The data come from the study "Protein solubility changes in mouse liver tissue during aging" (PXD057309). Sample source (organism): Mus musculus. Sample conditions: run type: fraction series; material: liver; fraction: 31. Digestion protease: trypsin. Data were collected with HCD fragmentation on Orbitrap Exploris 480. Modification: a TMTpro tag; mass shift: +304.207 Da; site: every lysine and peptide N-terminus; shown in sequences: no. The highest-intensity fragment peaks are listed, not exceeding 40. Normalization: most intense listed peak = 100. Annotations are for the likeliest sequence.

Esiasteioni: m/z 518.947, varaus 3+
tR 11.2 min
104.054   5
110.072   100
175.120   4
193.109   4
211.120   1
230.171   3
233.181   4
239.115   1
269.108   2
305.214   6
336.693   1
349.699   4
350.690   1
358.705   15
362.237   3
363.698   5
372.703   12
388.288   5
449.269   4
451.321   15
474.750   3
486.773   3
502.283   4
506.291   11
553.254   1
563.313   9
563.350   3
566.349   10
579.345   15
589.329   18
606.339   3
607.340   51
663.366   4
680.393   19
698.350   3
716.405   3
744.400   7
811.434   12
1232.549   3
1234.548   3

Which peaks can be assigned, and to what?
y1 +K (451.321); y2 +D (566.349); y3 +N (680.393); y4 +M (811.434); y5²⁺ +H (474.750); b1 +G (362.237); b2 +S (449.269); b3 +G (506.291); b4 +T (607.340); b5 +H (744.400); b5²⁺ (372.703); y3-NH3 (663.366); b4-H2O (589.329); b5-H2O²⁺ (363.698); a4 (579.345); a5 (716.405); internal-TH-CO (211.120); internal-TH (239.115); internal-HM (269.108); immonium M (104.054); immonium H (110.072); whole tag (305.214)

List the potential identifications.
GSGTHMNDK
Probability correct: 0.99

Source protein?
Basigin (Bsg, P18572), residues 371 to 379.

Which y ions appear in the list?
y1, y2, y3, y4 and y5.